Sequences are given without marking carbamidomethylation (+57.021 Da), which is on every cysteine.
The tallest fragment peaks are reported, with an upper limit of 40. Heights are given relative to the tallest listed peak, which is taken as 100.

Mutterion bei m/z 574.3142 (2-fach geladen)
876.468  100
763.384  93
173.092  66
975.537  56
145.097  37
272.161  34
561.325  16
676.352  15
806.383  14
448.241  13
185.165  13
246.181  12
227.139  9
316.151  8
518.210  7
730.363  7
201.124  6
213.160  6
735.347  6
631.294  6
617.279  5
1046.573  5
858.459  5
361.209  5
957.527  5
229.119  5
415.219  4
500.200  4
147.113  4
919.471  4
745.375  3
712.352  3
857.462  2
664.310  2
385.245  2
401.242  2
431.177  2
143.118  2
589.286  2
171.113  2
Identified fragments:
143.118	int. AV-CO
145.097	a2
147.113	y1
171.113	int. AV
173.092	b2
185.165	int. VL-CO
201.124	int. LS
213.160	int. VL
229.119	int. DI
246.181	y2
272.161	b3
316.151	int. LSD
361.209	y3
385.245	b4
415.219	int. VLSD
431.177	int. DISD
448.241	y4
561.325	y5
676.352	y6
745.375	y7-H2O
763.384	y7
858.459	y8-H2O
876.468	y8
957.527	y9-H2O
975.537	y9
1046.573	y10
Suggested sequence: TAVLSDISDVK
Estimated probability: 99%
Runners-up: none
PTMs: none
Molecular formula: C49H86N12O19
Monoisotopic mass: 1146.6132 Da
Mass error: +0.5 ppm
Explained intensity: 88%
Backbone bonds with an ion: 10 of 10
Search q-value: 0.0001
Taxon: Trichoplusia ni

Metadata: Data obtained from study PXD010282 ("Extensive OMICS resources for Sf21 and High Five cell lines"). Organisms in this study: Spodoptera frugiperda and Trichoplusia ni. The sample: strain: High Five; material: cells; extract: tryptic peptides, high pH reversed-phase prefractionated; method: MaxQuant Andromeda peak list, HCD FTMS. The peptides result from digestion with trypsin. Fragment peaks have been charge-reduced to 1+ wherever their charge could be determined.